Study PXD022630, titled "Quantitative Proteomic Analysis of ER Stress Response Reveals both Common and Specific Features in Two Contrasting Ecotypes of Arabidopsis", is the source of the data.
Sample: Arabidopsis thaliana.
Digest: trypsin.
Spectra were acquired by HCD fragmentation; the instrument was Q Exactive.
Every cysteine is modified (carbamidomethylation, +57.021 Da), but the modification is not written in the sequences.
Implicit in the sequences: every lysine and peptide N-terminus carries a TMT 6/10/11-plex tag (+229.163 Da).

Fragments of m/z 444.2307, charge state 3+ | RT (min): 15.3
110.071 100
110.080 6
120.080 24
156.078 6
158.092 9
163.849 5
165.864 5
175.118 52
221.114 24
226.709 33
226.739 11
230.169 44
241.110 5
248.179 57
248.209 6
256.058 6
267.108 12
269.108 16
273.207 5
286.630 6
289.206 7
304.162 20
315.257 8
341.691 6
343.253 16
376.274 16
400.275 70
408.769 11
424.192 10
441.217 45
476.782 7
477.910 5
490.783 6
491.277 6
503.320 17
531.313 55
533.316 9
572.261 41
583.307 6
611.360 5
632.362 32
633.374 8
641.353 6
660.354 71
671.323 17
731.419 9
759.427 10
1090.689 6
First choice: LGMEVMHER [confident]
Theoretical neutral mass: 1329.6736 Da | From protein: Photosystem II protein D1 (psbA, P83755) | Taxon: Arabidopsis thaliana | Residues the ladder does not order: none
Peaks accounted for: 110.07 -> imm(H) | 158.09 -> y1-NH3 | 175.12 -> y1 | 221.11 -> y3++ | 230.17 -> tag ion | 241.11 -> internal MH-CO | 267.11 -> internal HE | 269.11 -> internal MH | 286.63 -> y4++ | 304.16 -> y2 | 315.26 -> a1 | 343.25 -> b1 | 400.28 -> b2 | 424.19 -> y3-NH3 | 441.22 -> y3 | 503.32 -> a3 | 531.31 -> b3 | 572.26 -> y4 | 632.36 -> a4 | 633.37 -> a4 iso1 | 660.35 -> b4 | 671.32 -> y5 | 731.42 -> a5 | 759.43 -> b5